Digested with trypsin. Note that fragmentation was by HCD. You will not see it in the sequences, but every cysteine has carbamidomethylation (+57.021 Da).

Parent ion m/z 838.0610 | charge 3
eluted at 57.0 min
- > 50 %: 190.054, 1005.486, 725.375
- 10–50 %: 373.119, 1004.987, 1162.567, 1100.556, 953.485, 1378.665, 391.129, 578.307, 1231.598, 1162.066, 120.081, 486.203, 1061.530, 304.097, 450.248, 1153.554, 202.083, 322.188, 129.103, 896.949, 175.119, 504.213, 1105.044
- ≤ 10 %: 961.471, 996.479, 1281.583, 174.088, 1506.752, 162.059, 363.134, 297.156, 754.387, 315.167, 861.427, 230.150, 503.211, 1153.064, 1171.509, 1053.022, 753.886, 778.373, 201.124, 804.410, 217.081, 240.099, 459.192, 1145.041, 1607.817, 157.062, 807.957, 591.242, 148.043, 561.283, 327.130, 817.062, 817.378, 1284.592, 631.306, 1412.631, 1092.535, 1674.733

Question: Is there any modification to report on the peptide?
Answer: Yes. Modification(s): acetylation on the N-terminus and oxidation on M1.

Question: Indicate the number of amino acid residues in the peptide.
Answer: Residues: 20.

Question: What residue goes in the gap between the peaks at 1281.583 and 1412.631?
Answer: The peaks are 131.048 apart, matching methionine (M) with residue mass 131.040.

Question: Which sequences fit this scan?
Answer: [Acetyl]-M[Oxidation]NSLSEANTKFMFDLFQQFR (confidence 0.99)

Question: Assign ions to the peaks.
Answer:
imm. F: 120.08
a1: 162.06
int(NS-CO): 174.09
y1: 175.12
b1: 190.05
int(SL): 201.12
int(NS): 202.08
int(SE): 217.08
int(TK): 230.15
b2-CH4SO: 240.10
int(NSL-H2O): 297.16
b2: 304.10
int(NSL): 315.17
y2: 322.19
b3-CH4SO: 327.13
a3: 363.13
b3-H2O: 373.12
b3: 391.13
y3: 450.25
b4-H2O: 486.20
b4: 504.21
y4-NH3: 561.28
y4: 578.31
b5: 591.24
y5: 725.38
y11^2: 753.89
y11^2 M+1: 754.39
y12^2: 804.41
y13^2: 861.43
y14^2: 896.95
y7: 953.49
y15^2: 961.47
y16-NH3^2: 996.48
y16^2: 1004.99
y16^2 M+1: 1005.49
y17-NH3^2: 1053.02
y17^2: 1061.53
y8: 1100.56
y18^2: 1105.04
y19-H2O^2: 1153.06
y19-NH3^2: 1153.55
y19^2: 1162.07
y19^2 M+1: 1162.57
y9: 1231.60
b11: 1281.58
y10: 1378.67
b12: 1412.63
y11: 1506.75
y12: 1607.82
b14: 1674.73

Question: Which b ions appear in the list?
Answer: b1, b2, b3, b4, b5, b11, b12 and b14.